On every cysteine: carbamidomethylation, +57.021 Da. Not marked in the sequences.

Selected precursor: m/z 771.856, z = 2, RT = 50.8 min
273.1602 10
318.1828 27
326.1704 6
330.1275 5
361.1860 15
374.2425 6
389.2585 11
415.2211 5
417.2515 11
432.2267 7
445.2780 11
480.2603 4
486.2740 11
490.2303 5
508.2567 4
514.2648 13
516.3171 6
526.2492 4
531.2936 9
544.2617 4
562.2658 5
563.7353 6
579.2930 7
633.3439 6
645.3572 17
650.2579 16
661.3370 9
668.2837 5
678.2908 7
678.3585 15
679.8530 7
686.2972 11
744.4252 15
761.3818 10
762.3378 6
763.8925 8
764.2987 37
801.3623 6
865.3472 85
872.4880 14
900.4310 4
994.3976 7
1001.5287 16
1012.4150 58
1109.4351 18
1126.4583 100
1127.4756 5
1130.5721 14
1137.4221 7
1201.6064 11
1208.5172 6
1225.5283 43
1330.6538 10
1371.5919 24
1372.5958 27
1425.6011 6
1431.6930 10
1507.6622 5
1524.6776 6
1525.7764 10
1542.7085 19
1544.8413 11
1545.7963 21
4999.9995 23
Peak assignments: [(361.19, "y(3) +DAR"), (490.23, "y(4) +E"), (650.26, "y(5) +C"), (764.30, "y(6) +N"), (865.35, "y(7) +T"), (1012.42, "y(8) +F"), (1126.46, "y(9) +N"), (563.74, "y(9)^2"), (1225.53, "y(10) +V"), (1372.60, "y(11) +F"), (318.18, "b(3) +VAF"), (417.25, "b(4) +V"), (531.29, "b(5) +N"), (678.36, "b(6) +F"), (994.40, "y(8)-H2O"), (1109.44, "y(9)-NH3"), (1208.52, "y(10)-NH3"), (678.29, "y(11)-NH3^2"), (514.26, "b(5)-NH3"), (661.34, "b(6)-NH3"), (389.26, "a(4)"), (1542.71, "p"), (432.23, "AFVN internal"), (508.26, "FVNF internal")]
Sequence: VAFVNFTNCEDAR (99%)
Molecular formula: C66H99N19O22S
Calculated monoisotopic mass: 1541.6933 Da
Explained intensity: 60%
Cleavages seen: 9 of 12
Measured neutral mass: 1541.697 Da
Order taken from the database: V1-A2, D11-R13

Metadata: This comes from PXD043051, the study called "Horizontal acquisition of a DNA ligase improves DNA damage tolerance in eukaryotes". Sample source (organism): Adineta vaga. The sample: material: whole animal soluble protein extract. The proteins underwent trypsin digestion. The experiment used timsTOF Pro as its mass spectrometer.